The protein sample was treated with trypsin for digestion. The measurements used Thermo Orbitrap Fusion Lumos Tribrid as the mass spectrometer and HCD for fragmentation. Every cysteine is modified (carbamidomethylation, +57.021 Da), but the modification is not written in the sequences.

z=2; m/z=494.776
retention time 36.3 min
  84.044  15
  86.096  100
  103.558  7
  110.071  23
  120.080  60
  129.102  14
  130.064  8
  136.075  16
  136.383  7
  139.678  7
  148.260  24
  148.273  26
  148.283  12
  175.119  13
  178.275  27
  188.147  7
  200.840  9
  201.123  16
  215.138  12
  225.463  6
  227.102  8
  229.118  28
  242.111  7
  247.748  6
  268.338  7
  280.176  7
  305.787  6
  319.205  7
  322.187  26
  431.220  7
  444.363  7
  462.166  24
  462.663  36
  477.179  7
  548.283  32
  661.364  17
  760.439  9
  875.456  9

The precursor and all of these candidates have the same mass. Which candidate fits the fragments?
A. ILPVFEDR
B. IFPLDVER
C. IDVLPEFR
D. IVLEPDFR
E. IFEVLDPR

IDVLPEFR, choice C. Matched b and y ions by option: 2 for A, 2 for B, 7 for C, 3 for D and 2 for E.

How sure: 99%
Peak labels: 175.119 (y1) | 322.187 (y2) | 548.283 (y4) | 661.364 (y5) | 760.439 (y6) | 875.456 (y7) | 229.118 (b2) | 201.123 (a2) | 227.102 (int. PE) | 84.044 (imm. E-18) | 86.096 (imm. L/I) | 120.080 (imm. F)